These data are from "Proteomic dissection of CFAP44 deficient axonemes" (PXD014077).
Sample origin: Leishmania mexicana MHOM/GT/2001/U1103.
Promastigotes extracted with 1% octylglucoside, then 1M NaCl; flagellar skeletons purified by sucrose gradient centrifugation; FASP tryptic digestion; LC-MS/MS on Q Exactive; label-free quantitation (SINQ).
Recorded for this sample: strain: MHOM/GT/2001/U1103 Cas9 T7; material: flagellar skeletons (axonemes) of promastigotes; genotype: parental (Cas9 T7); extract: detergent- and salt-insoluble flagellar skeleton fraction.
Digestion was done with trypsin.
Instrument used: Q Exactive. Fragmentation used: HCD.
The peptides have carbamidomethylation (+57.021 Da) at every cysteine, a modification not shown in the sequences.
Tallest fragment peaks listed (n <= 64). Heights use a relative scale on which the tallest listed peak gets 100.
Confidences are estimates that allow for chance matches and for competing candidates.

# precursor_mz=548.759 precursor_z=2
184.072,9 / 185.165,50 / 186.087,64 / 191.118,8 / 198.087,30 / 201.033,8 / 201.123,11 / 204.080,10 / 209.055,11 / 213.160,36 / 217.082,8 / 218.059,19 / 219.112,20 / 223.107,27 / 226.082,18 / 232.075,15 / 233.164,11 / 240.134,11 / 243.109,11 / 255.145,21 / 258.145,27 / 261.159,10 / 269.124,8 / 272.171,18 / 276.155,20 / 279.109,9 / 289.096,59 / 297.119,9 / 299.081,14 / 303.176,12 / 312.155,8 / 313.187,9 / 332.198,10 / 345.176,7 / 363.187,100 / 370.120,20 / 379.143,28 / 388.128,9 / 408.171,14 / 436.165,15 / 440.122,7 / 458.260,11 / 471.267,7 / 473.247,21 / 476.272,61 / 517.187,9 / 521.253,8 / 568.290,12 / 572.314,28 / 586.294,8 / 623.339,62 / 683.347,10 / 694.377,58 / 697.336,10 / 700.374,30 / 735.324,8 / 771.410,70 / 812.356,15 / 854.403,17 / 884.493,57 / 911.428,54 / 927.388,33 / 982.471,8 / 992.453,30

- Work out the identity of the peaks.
  276.155 -> y2+, 363.187 -> y3+, 476.272 -> y4+, 623.339 -> y5+, 694.377 -> y6+, 854.403 -> y7+, 911.428 -> y8+, 982.471 -> y9+, 186.087 -> b2+, 243.109 -> b3+, 258.145 -> y2-H2O+, 345.176 -> y3-H2O+, 458.260 -> y4-H2O+, 226.082 -> b3-NH3+, 289.096 -> int(AGC), 332.198 -> int(AFL), 379.143 -> int(CAF), 436.165 -> int(GCAF)

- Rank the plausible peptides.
  NAGCAFLSEK
Certainty: firm
Probably mixed in: AVDDEYMVR [z=2] - 568.290 -> y4+, 697.336 -> y5+, 812.356 -> y6+, 927.388 -> y7+